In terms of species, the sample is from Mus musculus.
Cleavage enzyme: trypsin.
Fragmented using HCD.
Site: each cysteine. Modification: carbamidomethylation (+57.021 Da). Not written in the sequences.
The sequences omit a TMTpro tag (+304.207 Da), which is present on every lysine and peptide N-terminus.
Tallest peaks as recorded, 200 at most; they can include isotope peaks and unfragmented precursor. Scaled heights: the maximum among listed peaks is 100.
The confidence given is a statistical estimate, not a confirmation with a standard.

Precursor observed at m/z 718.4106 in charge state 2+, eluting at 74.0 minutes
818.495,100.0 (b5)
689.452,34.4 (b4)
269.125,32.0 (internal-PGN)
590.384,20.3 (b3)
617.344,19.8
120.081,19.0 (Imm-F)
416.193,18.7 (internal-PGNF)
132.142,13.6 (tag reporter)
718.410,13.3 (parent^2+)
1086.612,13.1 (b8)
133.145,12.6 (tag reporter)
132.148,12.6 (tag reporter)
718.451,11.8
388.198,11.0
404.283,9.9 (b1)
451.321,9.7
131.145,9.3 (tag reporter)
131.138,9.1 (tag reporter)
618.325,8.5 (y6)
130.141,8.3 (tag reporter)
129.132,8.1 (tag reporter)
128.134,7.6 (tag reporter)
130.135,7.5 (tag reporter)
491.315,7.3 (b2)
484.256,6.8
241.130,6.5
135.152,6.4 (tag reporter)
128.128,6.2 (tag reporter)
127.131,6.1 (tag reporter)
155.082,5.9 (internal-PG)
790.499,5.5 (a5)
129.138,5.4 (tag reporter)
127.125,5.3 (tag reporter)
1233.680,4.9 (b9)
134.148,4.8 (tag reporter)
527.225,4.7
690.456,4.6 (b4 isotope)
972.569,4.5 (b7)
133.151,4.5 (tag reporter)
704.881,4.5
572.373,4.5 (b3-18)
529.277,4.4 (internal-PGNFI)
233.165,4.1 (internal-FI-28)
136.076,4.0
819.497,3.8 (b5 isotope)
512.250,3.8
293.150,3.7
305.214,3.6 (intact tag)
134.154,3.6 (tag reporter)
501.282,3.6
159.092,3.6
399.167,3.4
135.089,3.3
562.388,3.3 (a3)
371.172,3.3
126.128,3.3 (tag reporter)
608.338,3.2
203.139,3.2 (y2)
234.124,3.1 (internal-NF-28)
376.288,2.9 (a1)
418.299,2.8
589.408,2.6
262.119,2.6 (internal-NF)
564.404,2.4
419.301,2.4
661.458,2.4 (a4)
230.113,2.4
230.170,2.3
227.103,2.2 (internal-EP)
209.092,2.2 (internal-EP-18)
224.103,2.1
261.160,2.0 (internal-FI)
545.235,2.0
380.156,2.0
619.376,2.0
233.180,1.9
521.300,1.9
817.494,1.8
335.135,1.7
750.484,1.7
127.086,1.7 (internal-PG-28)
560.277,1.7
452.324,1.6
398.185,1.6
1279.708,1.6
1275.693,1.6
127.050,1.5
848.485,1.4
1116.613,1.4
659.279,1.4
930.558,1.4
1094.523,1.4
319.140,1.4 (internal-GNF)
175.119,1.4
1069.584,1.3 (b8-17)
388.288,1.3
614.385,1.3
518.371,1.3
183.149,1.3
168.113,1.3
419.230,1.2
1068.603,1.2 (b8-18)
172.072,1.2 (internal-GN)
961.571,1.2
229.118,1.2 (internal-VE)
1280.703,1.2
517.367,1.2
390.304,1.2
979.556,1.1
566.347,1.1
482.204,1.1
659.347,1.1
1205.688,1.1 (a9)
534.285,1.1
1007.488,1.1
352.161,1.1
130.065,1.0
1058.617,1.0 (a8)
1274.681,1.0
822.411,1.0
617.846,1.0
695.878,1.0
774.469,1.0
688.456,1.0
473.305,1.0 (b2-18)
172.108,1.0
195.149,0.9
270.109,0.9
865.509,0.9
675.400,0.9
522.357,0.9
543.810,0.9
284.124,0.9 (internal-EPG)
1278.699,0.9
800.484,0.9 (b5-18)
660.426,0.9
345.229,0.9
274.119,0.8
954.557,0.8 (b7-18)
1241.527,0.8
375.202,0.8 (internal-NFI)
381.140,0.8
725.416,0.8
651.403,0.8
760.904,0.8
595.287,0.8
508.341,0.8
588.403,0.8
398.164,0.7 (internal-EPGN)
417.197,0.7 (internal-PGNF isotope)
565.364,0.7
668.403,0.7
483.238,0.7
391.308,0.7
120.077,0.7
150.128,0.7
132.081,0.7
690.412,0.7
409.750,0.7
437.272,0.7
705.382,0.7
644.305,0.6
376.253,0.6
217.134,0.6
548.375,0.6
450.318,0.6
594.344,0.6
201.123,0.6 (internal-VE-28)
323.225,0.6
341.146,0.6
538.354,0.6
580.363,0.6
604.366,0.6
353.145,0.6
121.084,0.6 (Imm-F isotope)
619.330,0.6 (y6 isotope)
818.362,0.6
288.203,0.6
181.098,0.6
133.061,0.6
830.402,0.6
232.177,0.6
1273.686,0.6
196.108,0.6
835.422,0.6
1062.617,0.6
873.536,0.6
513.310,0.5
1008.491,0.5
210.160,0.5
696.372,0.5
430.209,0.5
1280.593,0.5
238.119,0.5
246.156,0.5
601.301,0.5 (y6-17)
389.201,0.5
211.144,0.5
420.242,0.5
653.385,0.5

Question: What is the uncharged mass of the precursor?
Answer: Subtract 1.00728 from the m/z and multiply the result by 2: 1434.807 Da.

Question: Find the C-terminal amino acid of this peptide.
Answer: A, that is, alanine.

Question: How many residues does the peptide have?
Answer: A total of 11 residues.

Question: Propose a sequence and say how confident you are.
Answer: VSVVEPGNFIA
P(correct): 99%

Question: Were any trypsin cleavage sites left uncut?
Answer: No site was missed.

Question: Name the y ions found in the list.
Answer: y2 and y6.